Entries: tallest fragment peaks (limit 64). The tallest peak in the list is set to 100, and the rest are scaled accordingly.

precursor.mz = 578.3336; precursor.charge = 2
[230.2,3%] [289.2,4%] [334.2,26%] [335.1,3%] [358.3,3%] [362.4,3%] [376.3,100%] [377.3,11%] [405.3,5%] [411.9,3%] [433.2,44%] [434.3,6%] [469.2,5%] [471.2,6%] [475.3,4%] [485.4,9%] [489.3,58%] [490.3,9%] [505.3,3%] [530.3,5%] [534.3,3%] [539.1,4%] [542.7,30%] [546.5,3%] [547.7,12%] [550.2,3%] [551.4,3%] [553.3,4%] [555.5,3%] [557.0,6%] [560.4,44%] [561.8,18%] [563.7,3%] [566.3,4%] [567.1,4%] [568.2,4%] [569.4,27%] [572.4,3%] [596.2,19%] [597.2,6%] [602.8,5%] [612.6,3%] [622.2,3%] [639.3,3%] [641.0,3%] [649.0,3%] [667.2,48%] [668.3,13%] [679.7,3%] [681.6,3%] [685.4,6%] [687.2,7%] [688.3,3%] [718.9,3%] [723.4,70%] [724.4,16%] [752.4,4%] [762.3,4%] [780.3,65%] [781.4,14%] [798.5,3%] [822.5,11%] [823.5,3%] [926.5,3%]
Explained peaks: 376.3 y(1) +K[+229.1629], 489.3 y(2) +I, 560.4 y(3) +A, 723.4 y(4) +Y, 822.5 y(5) +V, 485.4 y(6) 2+ +F, 334.2 b(3) +DAF, 433.2 b(4) +V, 596.2 b(5) +Y, 667.2 b(6) +A, 780.3 b(7) +I, 358.3 y(1)-H2O, 639.3 a(6), 752.4 a(7), 569.4 parent-H2O 2+, 377.3 y(1) isotope, 434.3 b(4) isotope, 490.3 y(2) isotope, 597.2 b(5) isotope, 668.3 b(6) isotope, 724.4 y(4) isotope, 781.4 b(7) isotope, 823.5 y(5) isotope
Putative IDs:
1) DAFVYAIK[+229.1629] (secure)
Modifications: a TMT 6/10/11-plex tag on K8; Elemental formula: C53[13C]4H87N10[15N]O14; Theoretical neutral mass: 1154.6539 Da; Precursor mass error: -1.0 ppm; Intensity explained: 75%; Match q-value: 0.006; Protein match: Transmembrane 9 superfamily member 3 (TM9SF3, Q9HD45); Organism: Homo sapiens

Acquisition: The biological material was derived from Homo sapiens. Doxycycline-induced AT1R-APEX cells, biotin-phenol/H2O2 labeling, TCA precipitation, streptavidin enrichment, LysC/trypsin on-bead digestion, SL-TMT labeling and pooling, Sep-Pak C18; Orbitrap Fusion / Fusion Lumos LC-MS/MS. The sample: material: cells (streptavidin-enriched proximity-labeled proteins); genotype: doxycycline-inducible AT1R-APEX overexpression; extract: biotin-streptavidin enrichment; method: TMT multiplexed labeling, Orbitrap. The digesting enzyme was trypsin. The fragmentation method was CID. Fragments were measured at unit resolution, so match them within 0.5 m/z.